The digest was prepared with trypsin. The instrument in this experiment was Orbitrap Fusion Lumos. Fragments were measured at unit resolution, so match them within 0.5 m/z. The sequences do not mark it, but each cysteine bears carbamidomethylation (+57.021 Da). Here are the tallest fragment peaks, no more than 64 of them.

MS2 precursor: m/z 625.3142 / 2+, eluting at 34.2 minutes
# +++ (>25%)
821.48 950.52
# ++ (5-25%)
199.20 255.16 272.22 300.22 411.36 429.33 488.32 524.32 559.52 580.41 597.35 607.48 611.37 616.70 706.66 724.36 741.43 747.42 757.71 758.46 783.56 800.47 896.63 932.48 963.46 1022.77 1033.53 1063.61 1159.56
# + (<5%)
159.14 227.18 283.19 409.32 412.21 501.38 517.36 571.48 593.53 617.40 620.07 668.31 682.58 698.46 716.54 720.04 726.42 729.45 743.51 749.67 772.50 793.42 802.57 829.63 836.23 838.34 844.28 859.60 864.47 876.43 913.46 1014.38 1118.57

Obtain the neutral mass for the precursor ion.
In daltons, 1248.614, from (m/z − 1.00728) × 2.

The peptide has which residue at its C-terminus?
R, that is, arginine.

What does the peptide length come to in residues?
10 residues in total.

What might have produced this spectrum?
WLEPLSDAYR [0.99]

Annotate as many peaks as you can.
y7 821.48; y8 950.52; a2 272.22; y9 1063.61; b2 300.22; y5 611.37; precursor-18(2+) 616.70; y8-18 932.48; b3 429.33; y7(2+) or b3-18 411.36; y6 724.36; y4 524.32; y3 409.32; a6 698.46; b6 726.42

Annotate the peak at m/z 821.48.
m/z: 821.48 | Ion: y7 | Description: the last 7 residues (PLSDAYR), charge 1+